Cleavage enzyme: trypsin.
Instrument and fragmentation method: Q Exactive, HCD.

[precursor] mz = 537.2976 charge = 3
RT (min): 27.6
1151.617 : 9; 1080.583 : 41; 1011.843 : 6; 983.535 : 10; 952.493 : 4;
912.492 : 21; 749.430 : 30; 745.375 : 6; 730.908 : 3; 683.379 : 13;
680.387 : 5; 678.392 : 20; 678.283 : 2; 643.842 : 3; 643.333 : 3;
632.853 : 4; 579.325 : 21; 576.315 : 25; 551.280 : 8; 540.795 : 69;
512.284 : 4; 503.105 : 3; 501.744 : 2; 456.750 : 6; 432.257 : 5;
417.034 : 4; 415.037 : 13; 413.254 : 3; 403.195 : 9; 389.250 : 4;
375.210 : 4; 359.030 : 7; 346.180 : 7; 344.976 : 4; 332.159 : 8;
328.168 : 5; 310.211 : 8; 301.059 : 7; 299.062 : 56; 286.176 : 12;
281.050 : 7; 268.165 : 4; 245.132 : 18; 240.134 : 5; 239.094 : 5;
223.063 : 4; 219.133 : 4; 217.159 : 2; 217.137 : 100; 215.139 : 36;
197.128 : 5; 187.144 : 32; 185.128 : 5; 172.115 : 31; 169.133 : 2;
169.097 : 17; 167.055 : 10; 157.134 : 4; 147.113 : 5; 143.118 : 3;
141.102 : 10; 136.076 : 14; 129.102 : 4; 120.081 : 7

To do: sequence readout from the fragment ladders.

The precursor is at m/z 537.2976, its charge is 3+, and its neutral mass is 1608.871 Da.

y ions, from the C-terminus, starting at water plus a proton (19.018):
y1 147.113: +128.095 = K
y3 432.257: +285.144 = a gap that fits E + R, or V + W (order open)
y4 579.325: +147.068 = F
y5 678.392: +99.067 = V
y6 749.430: +71.038 = A
y7 912.492: +163.062 = Y
y8 983.535: +71.043 = A
y9 1080.583: +97.048 = P
y10 1151.617: +71.034 = A
Step from the final y ion to the whole peptide (MH+): 458.26 = a stretch of undetermined residues

b-ion series, N-terminus onward, starting at 1.007 (a proton):
b2 245.132: +244.125 = a gap that fits F + P, or L/I + M (order open)
b3 346.180: +101.048 = T

b 346.180 plus y 1151.617 differs from the neutral mass plus two protons by 113.09 = L/I

The steps fix {244.125}TLAPAYAVF{285.144}K, where a mass stands for residues that they leave open. I and L are not distinguished.

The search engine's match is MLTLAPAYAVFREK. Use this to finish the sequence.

244.125 Da is ML, whose residues add up to 244.125.
285.144 Da is RE, whose residues add up to 285.144.
The whole peptide comes to 1608.870 Da, against 1608.871 measured.

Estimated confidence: confident
Peak labels: 147.11 = y1; 432.26 = y3; 579.33 = y4; 678.39 = y5; 749.43 = y6; 912.49 = y7; 456.75 = y7^2; 983.54 = y8; 1080.58 = y9; 540.80 = y9^2; 1151.62 = y10; 576.32 = y10^2; 632.85 = y11^2; 683.38 = y12^2; 245.13 = b2; 346.18 = b3; 129.10 = y1-H2O; 328.17 = b3-H2O; 680.39 = b7-H2O; 217.14 = a2; 141.10 = int AP-CO; 157.13 = int LA-CO; 169.10 = int AP; 185.13 = int LA; 187.14 = int LT-CO; 197.13 = int LT-H2O; 215.14 = int LT; 240.13 = int APA; 268.17 = int TLA-H2O; 286.18 = int TLA; 332.16 = int PAY; 403.20 = int APAY; 120.08 = F immonium; 136.08 = Y immonium